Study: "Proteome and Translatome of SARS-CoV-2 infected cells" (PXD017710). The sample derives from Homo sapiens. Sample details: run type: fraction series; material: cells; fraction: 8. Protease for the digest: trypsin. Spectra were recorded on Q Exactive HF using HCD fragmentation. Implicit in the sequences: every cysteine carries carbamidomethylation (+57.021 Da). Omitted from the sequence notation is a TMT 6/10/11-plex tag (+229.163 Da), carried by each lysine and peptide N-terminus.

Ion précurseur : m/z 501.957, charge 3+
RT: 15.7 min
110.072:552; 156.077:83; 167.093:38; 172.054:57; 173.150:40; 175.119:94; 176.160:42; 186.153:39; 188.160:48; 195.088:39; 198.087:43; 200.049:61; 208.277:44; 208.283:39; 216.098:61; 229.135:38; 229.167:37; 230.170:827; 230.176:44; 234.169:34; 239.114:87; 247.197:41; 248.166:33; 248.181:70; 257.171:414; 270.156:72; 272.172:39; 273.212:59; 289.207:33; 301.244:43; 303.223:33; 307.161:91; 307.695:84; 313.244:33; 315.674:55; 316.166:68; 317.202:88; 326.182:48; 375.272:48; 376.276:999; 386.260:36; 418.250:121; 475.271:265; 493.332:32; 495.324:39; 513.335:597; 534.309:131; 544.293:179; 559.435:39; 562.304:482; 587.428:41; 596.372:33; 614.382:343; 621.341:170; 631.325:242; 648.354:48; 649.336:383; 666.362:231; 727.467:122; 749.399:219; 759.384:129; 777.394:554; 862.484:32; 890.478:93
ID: STGSSQLTHK
How sure: firm, 99%
Molecular formula: C58[13C]8H112N16[15N]2O21 | Matched intensity: 79% | Backbone bonds with an ion: 9 of 9 | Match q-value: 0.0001 | Protein: Tyrosine-protein kinase BAZ1B (BAZ1B, Q9UIG0) | Taxon: Homo sapiens | Order not shown by the fragments: none
Identified fragments:
| m/z | ion |
|---|---|
| 110.072 | imm(H) |
| 198.087 | internal-SQ-H2O |
| 216.098 | internal-SQ |
| 230.170 | cleaved tag |
| 239.114 | internal-TH |
| 257.171 | y2^2 |
| 289.207 | a1 |
| 307.695 | y3^2 |
| 317.202 | b1 |
| 376.276 | y1 |
| 418.250 | b2 |
| 475.271 | b3 |
| 495.324 | y2-H2O |
| 513.335 | y2 |
| 534.309 | a4 |
| 544.293 | b4-H2O |
| 562.304 | b4 |
| 596.372 | y3-H2O |
| 614.382 | y3 |
| 621.341 | a5 |
| 631.325 | b5-H2O |
| 649.336 | b5 |
| 727.467 | y4 |
| 749.399 | a6 |
| 759.384 | b6-H2O |
| 777.394 | b6 |
| 862.484 | a7 |
| 890.478 | b7 |